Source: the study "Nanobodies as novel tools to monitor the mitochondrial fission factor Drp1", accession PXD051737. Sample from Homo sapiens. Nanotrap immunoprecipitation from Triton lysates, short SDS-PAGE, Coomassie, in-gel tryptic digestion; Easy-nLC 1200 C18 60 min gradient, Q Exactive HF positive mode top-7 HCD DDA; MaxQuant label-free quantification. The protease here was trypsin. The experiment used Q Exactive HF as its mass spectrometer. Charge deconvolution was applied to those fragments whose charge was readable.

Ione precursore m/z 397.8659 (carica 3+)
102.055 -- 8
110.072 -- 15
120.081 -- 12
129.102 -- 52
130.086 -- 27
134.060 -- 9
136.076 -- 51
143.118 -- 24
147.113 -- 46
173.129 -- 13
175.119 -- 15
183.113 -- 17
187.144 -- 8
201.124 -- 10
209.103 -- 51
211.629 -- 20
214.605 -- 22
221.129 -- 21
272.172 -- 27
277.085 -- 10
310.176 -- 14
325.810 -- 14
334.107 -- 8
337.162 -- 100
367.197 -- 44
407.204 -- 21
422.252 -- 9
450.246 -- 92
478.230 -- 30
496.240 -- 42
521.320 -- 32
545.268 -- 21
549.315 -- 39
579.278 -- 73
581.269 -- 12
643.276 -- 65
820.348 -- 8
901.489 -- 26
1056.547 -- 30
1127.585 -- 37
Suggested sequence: AHQLVM[Oxidation]EGYK
Chance of being right: 99%
Mods: oxidation on M6
Formula: C52H82N14O16S
Calculated monoisotopic mass: 1190.5754 Da
Mass error: +0.4 ppm
Matched intensity: 71%
Bond coverage: 8 of 9
Protein's organism: Homo sapiens
Fragment ions:
102.055	imm. E
110.072	imm. H
129.102	y1-H2O
130.086	y1-NH3
136.076	imm. Y
147.113	y1
209.103	b2
277.085	internal M[Oxidation]E
310.176	y2
334.107	internal M[Oxidation]EG
337.162	b3
367.197	y3
422.252	a4
450.246	b4
478.230	y4-H2O
496.240	y4
521.320	a5
549.315	b5
579.278	y5-CH4SO
643.276	y5
1056.547	y9-CH4SO